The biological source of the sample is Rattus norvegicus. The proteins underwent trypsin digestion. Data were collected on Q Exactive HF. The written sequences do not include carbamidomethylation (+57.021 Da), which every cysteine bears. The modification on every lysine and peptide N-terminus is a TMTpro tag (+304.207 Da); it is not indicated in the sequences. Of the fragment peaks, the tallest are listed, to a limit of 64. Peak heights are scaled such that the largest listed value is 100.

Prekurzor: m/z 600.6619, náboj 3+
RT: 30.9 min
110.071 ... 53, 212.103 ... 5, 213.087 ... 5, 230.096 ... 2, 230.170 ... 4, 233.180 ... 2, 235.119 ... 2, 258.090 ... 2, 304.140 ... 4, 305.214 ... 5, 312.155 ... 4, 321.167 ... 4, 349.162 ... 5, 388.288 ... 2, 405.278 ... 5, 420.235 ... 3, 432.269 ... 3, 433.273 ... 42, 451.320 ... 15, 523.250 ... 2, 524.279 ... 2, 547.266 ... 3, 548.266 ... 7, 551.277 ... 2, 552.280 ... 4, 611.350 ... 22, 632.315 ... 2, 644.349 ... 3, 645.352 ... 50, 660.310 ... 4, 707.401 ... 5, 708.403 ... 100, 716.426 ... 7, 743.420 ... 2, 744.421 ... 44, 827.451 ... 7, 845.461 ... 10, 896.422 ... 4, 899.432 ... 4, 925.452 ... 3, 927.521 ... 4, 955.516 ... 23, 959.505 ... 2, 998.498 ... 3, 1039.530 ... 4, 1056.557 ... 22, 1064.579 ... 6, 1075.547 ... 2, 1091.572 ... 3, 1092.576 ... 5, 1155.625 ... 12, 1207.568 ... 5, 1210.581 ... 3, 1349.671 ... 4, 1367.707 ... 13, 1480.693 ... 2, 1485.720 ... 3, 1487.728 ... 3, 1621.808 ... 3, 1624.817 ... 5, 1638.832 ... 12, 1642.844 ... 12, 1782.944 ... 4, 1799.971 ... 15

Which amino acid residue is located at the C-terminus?
Lysine [K].

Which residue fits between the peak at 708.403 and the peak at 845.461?
Delta = 137.058; match: histidine (H) (residue mass 137.059).

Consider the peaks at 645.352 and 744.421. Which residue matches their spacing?
The gap equals 99.069 and corresponds to valine (V), which has a residue mass of 99.068.

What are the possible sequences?
QPDVPNHPCK [0.99]

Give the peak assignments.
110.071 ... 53 H immonium, 212.103 ... 5 internal PN, 213.087 ... 5 internal PD, 230.096 ... 2 internal PC-CO, 230.170 ... 4 n/a, 233.180 ... 2 n/a, 235.119 ... 2 internal HP, 258.090 ... 2 internal PC, 304.140 ... 4 n/a, 305.214 ... 5 intact tag, 312.155 ... 4 internal PDV, 321.167 ... 4 n/a, 349.162 ... 5 internal PNH, 388.288 ... 2 n/a, 405.278 ... 5 a1, 420.235 ... 3 n/a, 432.269 ... 3 n/a, 433.273 ... 42 b1, 451.320 ... 15 y1, 523.250 ... 2 internal PDVPN, 524.279 ... 2 n/a, 547.266 ... 3 n/a, 548.266 ... 7 n/a, 551.277 ... 2 n/a, 552.280 ... 4 n/a, 611.350 ... 22 y2, 632.315 ... 2 n/a, 644.349 ... 3 n/a, 645.352 ... 50 b3, 660.310 ... 4 internal PDVPNH, 707.401 ... 5 n/a, 708.403 ... 100 y3, 716.426 ... 7 a4, 743.420 ... 2 n/a, 744.421 ... 44 b4, 827.451 ... 7 y4-H2O, 845.461 ... 10 y4, 896.422 ... 4 n/a, 899.432 ... 4 n/a, 925.452 ... 3 n/a, 927.521 ... 4 a6, 955.516 ... 23 b6, 959.505 ... 2 y5, 998.498 ... 3 n/a, 1039.530 ... 4 y6-NH3, 1056.557 ... 22 y6, 1064.579 ... 6 a7, 1075.547 ... 2 b7-NH3, 1091.572 ... 3 n/a, 1092.576 ... 5 b7, 1155.625 ... 12 y7, 1207.568 ... 5 n/a, 1210.581 ... 3 n/a, 1349.671 ... 4 n/a, 1367.707 ... 13 y9, 1480.693 ... 2 n/a, 1485.720 ... 3 n/a, 1487.728 ... 3 n/a, 1621.808 ... 3 n/a, 1624.817 ... 5 n/a, 1638.832 ... 12 n/a, 1642.844 ... 12 n/a, 1782.944 ... 4 n/a, 1799.971 ... 15 parent

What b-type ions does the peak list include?
b1, b3, b4, b6 and b7.

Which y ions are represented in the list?
y1, y2, y3, y4, y5, y6, y7 and y9.

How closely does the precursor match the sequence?
Computed m/z 600.6621, giving -0.4 ppm error.

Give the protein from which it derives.
Prolow-density lipoprotein receptor-related protein 1 (Lrp1, G3V928), residues 3287 to 3296.